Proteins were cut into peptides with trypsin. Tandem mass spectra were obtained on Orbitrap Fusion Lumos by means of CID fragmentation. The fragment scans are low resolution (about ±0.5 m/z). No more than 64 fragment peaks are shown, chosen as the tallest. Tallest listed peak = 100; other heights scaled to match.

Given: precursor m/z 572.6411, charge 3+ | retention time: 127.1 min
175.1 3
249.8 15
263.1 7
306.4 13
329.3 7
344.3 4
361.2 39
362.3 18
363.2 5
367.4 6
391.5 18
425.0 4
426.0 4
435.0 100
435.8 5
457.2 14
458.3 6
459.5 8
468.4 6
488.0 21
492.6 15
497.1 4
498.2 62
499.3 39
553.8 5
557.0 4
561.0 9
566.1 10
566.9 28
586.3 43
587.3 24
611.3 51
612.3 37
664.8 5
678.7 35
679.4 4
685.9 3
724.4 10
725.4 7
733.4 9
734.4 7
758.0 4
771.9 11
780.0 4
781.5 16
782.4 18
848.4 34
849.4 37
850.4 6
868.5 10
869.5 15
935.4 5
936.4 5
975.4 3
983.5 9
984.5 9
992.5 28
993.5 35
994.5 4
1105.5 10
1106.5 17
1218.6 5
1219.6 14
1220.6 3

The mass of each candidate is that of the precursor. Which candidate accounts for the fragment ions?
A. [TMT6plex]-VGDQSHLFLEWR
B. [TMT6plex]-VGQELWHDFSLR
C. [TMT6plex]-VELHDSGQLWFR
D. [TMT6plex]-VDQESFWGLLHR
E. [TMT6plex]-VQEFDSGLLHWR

Candidate E.

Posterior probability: 99%
Identified fragments: y1 175.1 | y2 361.2 | y3 498.2 | y3(2+) 249.8 | y4 611.3 | y4(2+) 306.4 | y5 724.4 | y6 781.5 | y6(2+) 391.5 | y7 868.5 | y7(2+) 435.0 | y8 983.5 | y8(2+) 492.6 | y9(2+) 566.1 | b1 329.3 | b2 457.2 | b3 586.3 | b4 733.4 | b5 848.4 | b6 935.4 | b6(2+) 468.4 | b7 992.5 | b8 1105.5 | b9 1218.6 | b10(2+) 678.7 | b11(2+) 771.9 | b7-NH3 975.4 | b7-H2O(2+) 488.0 | precursor-H2O(3+) 566.9 | b2 iso1 458.3